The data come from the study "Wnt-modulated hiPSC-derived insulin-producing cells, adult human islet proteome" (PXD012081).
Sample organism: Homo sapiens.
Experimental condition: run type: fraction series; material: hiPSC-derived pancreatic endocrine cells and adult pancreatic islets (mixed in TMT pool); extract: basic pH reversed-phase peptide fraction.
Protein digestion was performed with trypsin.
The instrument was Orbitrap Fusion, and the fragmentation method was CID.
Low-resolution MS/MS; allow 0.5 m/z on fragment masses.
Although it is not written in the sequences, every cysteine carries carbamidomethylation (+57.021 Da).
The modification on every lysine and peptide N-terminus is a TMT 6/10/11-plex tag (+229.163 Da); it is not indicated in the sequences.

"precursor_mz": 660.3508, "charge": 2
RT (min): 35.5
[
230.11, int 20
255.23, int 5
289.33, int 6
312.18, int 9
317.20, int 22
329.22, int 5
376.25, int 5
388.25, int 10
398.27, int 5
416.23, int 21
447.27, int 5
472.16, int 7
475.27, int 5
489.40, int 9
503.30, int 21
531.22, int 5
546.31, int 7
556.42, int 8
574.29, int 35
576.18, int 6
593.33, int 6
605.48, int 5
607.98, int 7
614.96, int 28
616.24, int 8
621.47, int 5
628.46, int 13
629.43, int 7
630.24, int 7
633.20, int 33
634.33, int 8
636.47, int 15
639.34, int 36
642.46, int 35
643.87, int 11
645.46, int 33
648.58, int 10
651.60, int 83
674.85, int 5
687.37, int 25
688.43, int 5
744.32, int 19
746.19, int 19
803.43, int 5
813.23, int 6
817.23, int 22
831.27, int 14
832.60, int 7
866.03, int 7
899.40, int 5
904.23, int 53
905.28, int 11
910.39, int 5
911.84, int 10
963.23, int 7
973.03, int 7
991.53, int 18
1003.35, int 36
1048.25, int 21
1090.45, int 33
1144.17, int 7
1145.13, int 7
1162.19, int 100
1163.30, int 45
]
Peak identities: 329.22 y3 +GPR, 576.18 y5 +SC, 633.20 y6 +G, 746.19 y7 +L, 817.23 y8 +A, 904.23 y9 +S, 1003.35 y10 +V, 317.20 b1 +S, 416.23 b2 +V, 503.30 b3 +S, 574.29 b4 +A, 687.37 b5 +L, 744.32 b6 +G, 831.27 b7 +S, 991.53 b8 +C, 1048.25 b9 +G, 312.18 y3-NH3, 472.16 y4-NH3, 616.24 y6-NH3, 398.27 b2-H2O, 556.42 b4-H2O, 813.23 b7-H2O, 388.25 a2, 475.27 a3, 546.31 a4, 803.43 a7, 651.60 p-H2O++, 634.33 y6 iso1, 688.43 b5 iso1, 905.28 y9 iso1
Possible identities: {"SVSALGSCGPR": "99%"}
Formula: C51[13C]4H95N16[15N]O18S
Precursor error: +0.3 ppm
Intensity explained: 51%
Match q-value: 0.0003
Measured neutral mass: 1318.687 Da